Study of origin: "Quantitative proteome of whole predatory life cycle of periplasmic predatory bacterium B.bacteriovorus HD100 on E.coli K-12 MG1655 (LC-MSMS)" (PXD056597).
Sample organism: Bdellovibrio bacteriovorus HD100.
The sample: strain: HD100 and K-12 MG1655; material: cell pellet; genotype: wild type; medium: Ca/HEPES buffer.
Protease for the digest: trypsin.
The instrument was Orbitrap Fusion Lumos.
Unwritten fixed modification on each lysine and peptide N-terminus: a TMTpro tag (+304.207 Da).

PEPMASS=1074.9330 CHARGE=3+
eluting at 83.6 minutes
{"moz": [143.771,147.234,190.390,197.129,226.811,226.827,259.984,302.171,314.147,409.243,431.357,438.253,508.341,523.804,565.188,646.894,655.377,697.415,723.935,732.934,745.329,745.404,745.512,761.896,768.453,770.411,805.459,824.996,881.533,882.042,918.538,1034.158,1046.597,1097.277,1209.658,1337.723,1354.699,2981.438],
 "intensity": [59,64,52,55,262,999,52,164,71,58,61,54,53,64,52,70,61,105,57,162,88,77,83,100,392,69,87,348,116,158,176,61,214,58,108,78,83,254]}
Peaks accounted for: 508.341 y2 +GK | 655.377 y3 +M(+15.99) | 770.411 y4 +D | 646.894 b6(2+) | 697.415 b7(2+) +T | 732.934 b8(2+) +A | 768.453 b9(2+) +A | 824.996 b10(2+) +L | 881.533 b11(2+) +L | 723.935 b8-H2O(2+) | 314.147 int AQN | 882.042 b11(2+) isotope
Leading candidate: LKEAQNTAALLTTFNEVDM(+15.99)GK (probable)
Calculated mass: 3221.7788 Da
Error: -0.5 ppm
Matched intensity: 32%
Backbone bonds with an ion: 9 of 20
Protein match: Dihydrolipoyllysine-residue succinyltransferase component of 2-oxoglutarate dehydrogenase complex (sucB, Q6MJP1)
Position in protein: 206-226
Order not shown by the fragments: L1-N6, T12-V17, G20-K21